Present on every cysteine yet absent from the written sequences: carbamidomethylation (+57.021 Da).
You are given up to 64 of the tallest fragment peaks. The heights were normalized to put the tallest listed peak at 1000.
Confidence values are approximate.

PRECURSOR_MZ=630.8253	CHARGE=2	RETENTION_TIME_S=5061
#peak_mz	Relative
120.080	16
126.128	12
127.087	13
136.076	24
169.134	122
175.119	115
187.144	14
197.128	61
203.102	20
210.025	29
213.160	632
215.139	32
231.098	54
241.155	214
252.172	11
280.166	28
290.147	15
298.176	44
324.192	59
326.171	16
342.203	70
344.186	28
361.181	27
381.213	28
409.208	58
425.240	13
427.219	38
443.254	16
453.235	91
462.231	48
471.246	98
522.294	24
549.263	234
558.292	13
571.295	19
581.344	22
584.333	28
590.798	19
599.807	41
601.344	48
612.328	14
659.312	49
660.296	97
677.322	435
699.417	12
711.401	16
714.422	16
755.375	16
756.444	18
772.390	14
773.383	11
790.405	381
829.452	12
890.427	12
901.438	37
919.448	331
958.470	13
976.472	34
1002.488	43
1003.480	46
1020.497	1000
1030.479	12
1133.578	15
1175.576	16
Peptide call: [+26.0157]-TLTEIQSTADR (0.80)
Observed mass: 1259.636 Da
Peaks accounted for: 175.119 is y1 | 290.147 is y2 | 361.181 is y3 | 462.231 is y4 | 549.263 is y5 | 677.322 is y6 | 790.405 is y7 | 919.448 is y8 | 1020.497 is y9 | 1133.578 is y10 | 241.155 is b2 | 342.203 is b3 | 471.246 is b4 | 584.333 is b5 | 659.312 is y6-H2O | 660.296 is y6-NH3 | 772.390 is y7-H2O | 773.383 is y7-NH3 | 901.438 is y8-H2O | 1002.488 is y9-H2O | 558.292 is y10-H2O++ | 324.192 is b3-H2O | 453.235 is b4-H2O | 213.160 is a2 | 443.254 is a4 | 187.144 is int LT-CO | 197.128 is int LT-H2O | 203.102 is int TE-CO | 215.139 is int LT | 231.098 is int TE

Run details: The proteins were cleaved with trypsin. Measured on Orbitrap Fusion (HCD).